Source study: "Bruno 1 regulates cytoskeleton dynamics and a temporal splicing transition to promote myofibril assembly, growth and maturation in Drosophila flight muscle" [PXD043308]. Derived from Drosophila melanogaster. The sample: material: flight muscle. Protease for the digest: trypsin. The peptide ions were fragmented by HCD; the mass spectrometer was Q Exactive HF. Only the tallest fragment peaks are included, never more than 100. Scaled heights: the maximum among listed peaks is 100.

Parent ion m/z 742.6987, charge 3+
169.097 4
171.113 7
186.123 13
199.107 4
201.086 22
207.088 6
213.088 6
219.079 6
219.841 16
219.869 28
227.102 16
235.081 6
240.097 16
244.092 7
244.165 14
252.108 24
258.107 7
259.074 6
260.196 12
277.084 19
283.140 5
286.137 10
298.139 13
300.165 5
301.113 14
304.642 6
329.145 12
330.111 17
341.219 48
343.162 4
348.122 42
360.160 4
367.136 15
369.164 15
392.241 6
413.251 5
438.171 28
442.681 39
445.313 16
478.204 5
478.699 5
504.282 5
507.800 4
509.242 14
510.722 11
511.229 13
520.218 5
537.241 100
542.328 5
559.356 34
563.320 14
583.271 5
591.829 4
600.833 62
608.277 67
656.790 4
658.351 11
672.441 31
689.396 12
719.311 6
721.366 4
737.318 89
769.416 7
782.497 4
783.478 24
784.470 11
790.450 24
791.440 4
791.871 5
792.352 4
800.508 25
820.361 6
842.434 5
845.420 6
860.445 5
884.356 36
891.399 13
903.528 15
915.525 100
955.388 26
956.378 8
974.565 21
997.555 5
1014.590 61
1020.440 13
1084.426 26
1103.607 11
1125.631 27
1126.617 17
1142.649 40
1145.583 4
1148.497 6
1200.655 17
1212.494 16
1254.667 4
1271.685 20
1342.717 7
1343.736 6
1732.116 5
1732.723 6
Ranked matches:
* HNDAVAEM[Oxidation]AEQVDQLNK[Carbamidomethyl]LK - probable, 85%
* something else - outside chance, 15%
Modifications: oxidation on M8 and carbamidomethylation on K17; Share of listed intensity explained: 70%; Bond coverage: 15 of 18; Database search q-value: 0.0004; Order not fixed by the main ion series: H1-N2, D13-Q14, L18-K19
Peak assignments:
ion	m/z
int. AV	171.113
int. AE	201.086
int. M[Oxidation]A	219.079
b2-NH3	235.081
int. EQ-H2O	240.097
int. DQ	244.092
b2	252.108
int. EQ	258.107
int. EM[Oxidation]-H2O	259.074
y2	260.196
int. EM[Oxidation]	277.084
int. DAV	286.137
int. NK[Carbamidomethyl]	300.165
int. NDA	301.113
b6 2+	304.642
int. AEQ	329.145
int. AEM[Oxidation]-H2O	330.111
int. QVD	343.162
int. AEM[Oxidation]	348.122
b7-H2O 2+	360.160
b3	367.136
b7 2+	369.164
y6-NH3 2+	392.241
int. LNK[Carbamidomethyl]	413.251
b4	438.171
b8 2+	442.681
y3	445.313
b9 2+	478.204
y8 2+	507.800
a5	509.242
b5-NH3	520.218
b5	537.241
y4-NH3	542.328
y4	559.356
y9-NH3 2+	563.320
b6	608.277
y5	672.441
b7-H2O	719.311
precursor-CH4SO 3+	721.366
b7	737.318
y6-NH3	783.478
b8-CH4SO	820.361
y14 2+	845.420
b8	884.356
b16 2+	891.399
y7	915.525
b9	955.388
y8-NH3	997.555
y8	1014.590
b10-CH4SO	1020.440
b10	1084.426
y9-NH3	1125.631
y9	1142.649
b11-CH4SO	1148.497
b11	1212.494
y10-NH3	1254.667
y10	1271.685
y11	1342.717